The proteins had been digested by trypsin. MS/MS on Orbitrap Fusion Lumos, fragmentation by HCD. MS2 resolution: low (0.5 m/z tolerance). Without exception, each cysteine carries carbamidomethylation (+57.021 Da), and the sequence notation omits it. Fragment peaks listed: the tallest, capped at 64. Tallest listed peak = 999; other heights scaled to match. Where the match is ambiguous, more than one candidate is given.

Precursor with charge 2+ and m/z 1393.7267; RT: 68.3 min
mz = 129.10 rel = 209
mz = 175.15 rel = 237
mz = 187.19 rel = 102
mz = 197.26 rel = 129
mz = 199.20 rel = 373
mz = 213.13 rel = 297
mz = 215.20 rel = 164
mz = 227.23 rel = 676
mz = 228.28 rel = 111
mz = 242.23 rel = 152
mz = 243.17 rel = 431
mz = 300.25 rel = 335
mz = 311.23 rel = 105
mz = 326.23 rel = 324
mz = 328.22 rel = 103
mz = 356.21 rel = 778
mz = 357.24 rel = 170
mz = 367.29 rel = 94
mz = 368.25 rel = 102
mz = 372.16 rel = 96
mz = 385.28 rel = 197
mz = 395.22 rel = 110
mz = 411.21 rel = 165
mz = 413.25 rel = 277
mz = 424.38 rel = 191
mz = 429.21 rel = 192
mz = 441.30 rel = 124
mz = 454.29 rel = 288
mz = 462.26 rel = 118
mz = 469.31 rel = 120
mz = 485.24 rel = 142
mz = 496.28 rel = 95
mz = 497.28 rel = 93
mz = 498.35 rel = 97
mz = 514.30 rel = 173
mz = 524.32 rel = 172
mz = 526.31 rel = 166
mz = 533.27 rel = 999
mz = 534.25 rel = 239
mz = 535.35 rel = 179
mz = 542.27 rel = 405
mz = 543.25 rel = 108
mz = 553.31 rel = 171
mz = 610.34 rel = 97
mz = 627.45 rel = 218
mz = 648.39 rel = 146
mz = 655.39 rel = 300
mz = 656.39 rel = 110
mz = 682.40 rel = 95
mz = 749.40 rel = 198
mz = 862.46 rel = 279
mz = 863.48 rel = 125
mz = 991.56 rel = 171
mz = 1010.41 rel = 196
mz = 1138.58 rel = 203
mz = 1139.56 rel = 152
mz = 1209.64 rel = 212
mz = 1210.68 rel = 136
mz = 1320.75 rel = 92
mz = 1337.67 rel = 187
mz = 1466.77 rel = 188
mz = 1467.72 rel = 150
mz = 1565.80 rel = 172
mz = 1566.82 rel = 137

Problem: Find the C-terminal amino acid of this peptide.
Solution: R = arginine.

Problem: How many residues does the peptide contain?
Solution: Peptide length = 25 residues.

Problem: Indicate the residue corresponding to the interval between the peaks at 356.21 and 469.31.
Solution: The step is 113.10; leucine or isoleucine (L/I) has residue mass 113.08 and matches it.

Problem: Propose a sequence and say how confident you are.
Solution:
- ILEIEGLPDLKVEQAFELTDASAER	99%

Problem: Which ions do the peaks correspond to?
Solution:
y1: 175.15
y4: 462.26
y5: 533.27
y6: 648.39
y7: 749.40
y8: 862.46
y9: 991.56
y10: 1138.58
y11: 1209.64
y12: 1337.67
y13: 1466.77
y14: 1565.80
b2: 227.23
b3: 356.21
b4: 469.31
b6: 655.39
b12: 1320.75
a2: 199.20
a3: 328.22
a4: 441.30
a6: 627.45
y5 isotope: 534.25
b6 isotope: 656.39
y8 isotope: 863.48
y10 isotope: 1139.56
y11 isotope: 1210.68
y13 isotope: 1467.72
y14 isotope: 1566.82

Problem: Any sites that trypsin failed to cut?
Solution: Cleavage was missed after K11, for a total of 1.

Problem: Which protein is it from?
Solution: Aconitate hydratase B (acnB, P36683), residues 578 to 602.